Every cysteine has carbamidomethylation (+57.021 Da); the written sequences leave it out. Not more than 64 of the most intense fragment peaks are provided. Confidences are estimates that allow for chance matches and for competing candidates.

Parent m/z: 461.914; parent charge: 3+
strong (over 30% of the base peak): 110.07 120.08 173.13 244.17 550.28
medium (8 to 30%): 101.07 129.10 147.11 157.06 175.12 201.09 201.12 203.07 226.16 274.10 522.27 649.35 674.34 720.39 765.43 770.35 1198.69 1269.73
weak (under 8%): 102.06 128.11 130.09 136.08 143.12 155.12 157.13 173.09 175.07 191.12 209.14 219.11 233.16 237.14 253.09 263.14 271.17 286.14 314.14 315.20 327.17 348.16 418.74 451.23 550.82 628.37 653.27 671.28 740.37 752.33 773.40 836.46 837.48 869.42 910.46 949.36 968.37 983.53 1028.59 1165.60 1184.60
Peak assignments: 102.06 -> immonium E | 110.07 -> immonium H | 120.08 -> immonium F | 129.10 -> y1-H2O | 130.09 -> y1-NH3 | 147.11 -> y1 | 173.09 -> int(EA-CO) | 173.13 -> a2 | 191.12 -> int(AF-CO) | 201.09 -> int(EA) | 201.12 -> b2 | 219.11 -> int(AF) | 226.16 -> y2-H2O | 244.17 -> y2 | 253.09 -> int(HD) | 315.20 -> y3 | 418.74 -> y8^2+ | 451.23 -> int(HDVV) | 628.37 -> y6 | 765.43 -> y7 | 836.46 -> y8 | 983.53 -> y9 | 1165.60 -> y11-H2O
What it could be:
1) TVEAFAHDVVAPK | 0.99
Modified residues: none | Elemental formula: C63H98N16O19 | Explained intensity: 54% | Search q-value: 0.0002 | Protein match: Acyl-CoA dehydrogenase (mmgC11, A0ABY3Z5Q7) | Protein positions: 17-29 | Species: Streptomyces rimosus | Observed mass: 1382.720 Da

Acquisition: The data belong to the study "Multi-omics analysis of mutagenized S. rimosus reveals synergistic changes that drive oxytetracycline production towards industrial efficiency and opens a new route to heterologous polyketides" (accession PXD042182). This sample is of Streptomyces rimosus subsp. rimosus origin. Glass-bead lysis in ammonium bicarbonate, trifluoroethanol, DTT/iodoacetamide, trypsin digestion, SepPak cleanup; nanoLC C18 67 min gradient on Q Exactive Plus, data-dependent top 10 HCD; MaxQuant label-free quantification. Sample details: material: cells. Digestion of the proteins employed trypsin. Where isotope peaks gave a fragment's charge, it was converted to its singly charged m/z.